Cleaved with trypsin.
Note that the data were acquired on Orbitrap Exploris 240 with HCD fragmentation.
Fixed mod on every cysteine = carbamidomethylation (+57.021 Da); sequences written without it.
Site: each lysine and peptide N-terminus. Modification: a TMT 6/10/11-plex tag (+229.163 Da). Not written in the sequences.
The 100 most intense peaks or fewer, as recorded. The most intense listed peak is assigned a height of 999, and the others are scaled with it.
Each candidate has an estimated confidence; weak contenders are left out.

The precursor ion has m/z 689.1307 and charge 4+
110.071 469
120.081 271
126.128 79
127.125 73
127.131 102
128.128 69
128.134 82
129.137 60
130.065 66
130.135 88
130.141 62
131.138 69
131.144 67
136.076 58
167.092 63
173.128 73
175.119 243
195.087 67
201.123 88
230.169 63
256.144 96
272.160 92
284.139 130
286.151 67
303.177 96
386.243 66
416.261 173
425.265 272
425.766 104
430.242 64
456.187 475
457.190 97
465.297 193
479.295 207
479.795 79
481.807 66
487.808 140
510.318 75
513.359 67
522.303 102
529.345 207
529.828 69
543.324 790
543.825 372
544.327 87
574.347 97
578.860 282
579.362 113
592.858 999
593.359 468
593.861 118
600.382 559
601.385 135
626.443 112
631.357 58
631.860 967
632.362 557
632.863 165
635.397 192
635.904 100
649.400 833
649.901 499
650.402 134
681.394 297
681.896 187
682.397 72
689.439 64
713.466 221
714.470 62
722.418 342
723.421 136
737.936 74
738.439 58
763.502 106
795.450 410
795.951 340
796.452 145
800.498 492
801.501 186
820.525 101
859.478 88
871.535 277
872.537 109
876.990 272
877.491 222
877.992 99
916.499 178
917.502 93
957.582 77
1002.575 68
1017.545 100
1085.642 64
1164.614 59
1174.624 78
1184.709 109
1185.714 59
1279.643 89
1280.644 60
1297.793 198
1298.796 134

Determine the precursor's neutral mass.
That works out to 2752.494 Da: (m/z − 1.00728) × 4.

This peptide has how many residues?
20 amino acid residues.

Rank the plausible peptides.
KFDLGQDVIDFTGHSLALYR
Certainty: high

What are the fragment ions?
631.860: b7(2+) | 632.362: b7(2+)+i | 110.071: immonium H | 795.450: b10(2+) | 722.418: y6 | 795.951: b10(2+)+i | 681.394: b8(2+) | 425.265: b3(2+) | 120.081: immonium F | 175.119: y1 | 681.896: b8(2+)+i | 916.499: y8 | 416.261: b3-H2O(2+) | 632.863: b7(2+)+2i | 796.452: b10(2+)+2i | 723.421: y6+i | 425.766: b3(2+)+i | 127.131: reporter | 522.303: y4 | 1017.545: y9 | 574.347: b6(2+) | 917.502: y8+i | 272.160: internal SLA | 1279.643: y11 | 859.478: y7 | 130.135: reporter | 128.134: reporter | 126.128: reporter | 510.318: b5(2+) | 737.936: b9(2+) | 127.125: reporter | 682.397: b8(2+)+2i | 131.138: reporter | 128.128: reporter | 131.144: reporter | 481.807: b4(2+) | 430.242: y7(2+) | 230.169: cleaved tag | 130.141: reporter | 1280.644: y11+i | 129.137: reporter | 1164.614: y10 | 136.076: immonium Y | 738.439: b9(2+)+i